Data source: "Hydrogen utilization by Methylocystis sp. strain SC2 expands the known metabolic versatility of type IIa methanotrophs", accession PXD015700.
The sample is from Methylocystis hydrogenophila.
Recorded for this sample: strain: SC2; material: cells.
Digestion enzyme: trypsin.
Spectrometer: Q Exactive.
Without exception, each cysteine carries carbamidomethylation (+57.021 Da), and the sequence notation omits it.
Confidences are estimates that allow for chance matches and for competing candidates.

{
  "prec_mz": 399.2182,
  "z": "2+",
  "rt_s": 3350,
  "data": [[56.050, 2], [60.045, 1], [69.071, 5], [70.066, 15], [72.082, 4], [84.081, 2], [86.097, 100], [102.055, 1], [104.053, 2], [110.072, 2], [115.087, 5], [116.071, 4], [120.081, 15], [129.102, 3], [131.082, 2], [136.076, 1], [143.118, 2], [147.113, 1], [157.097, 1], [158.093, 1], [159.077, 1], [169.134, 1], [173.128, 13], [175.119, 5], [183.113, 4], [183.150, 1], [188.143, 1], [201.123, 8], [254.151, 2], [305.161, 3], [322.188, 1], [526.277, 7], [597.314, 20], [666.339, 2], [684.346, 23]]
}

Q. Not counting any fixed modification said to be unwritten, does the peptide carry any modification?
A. The answer is no.

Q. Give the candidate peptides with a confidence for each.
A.
  ISAGFFR (confidence 0.99)

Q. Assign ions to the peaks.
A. 175.119 y1, 322.188 y2, 526.277 y4, 597.314 y5, 684.346 y6, 201.123 b2, 158.093 y1-17, 305.161 y2-17, 666.339 y6-18, 183.113 b2-18, 254.151 b3-18, 173.128 a2, 131.082 SA-28 internal, 159.077 SA internal, 60.045 Imm-S, 86.097 Imm-L/I, 120.081 Imm-F

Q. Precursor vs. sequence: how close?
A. theoretical_mz=399.2189; error=-1.7 ppm.